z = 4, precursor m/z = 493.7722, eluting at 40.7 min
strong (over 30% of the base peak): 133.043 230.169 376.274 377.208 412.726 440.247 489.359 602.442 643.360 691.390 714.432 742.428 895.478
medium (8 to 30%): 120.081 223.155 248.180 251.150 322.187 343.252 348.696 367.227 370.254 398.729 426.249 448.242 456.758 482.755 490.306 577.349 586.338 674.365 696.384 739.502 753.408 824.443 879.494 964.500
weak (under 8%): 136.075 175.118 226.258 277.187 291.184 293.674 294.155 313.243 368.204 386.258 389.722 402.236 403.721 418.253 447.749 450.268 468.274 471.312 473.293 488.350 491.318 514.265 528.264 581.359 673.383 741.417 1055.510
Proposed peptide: [TMT6plex]-HTLDGAAC[Carbamidomethyl]LLNSNK[TMT6plex]
Conf.: very strong, 99%
Other possibilities: none
Molecular formula: C78[13C]8H144N22[15N]2O26S | Bond coverage: 11 of 13 | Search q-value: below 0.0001 | From protein: MOB-like protein phocein (MOB4, Q9Y3A3) | Observed mass: 1971.060 Da
Interpreted peaks:
y1	376.274
b5 2+	377.208
intact tag	230.169
b6 2+	412.726
C(cam) immonium	133.043
b7	895.478
y4	691.390
y3	577.349
b7 2+	448.242
b6	824.443
y4-NH3	674.365
b5	753.408
b4 2+	348.696
b4	696.384
b1	367.227
b2	468.274
y4-H2O	673.383
b8	1055.510
b6-H2O 2+	403.721
b3	581.359
y2-NH3	473.293
b2-H2O	450.268
b8 2+	528.264
b5-H2O 2+	368.204
b3 2+	291.184

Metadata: The origin of the sample is Homo sapiens. Conditions of this sample: strain: SaOS-2; material: osteosarcoma cells; tmt mix: MST4 overexpression and empty vector control, three replicates each. Protease for the digest: trypsin. Acquisition: HCD on Orbitrap Fusion.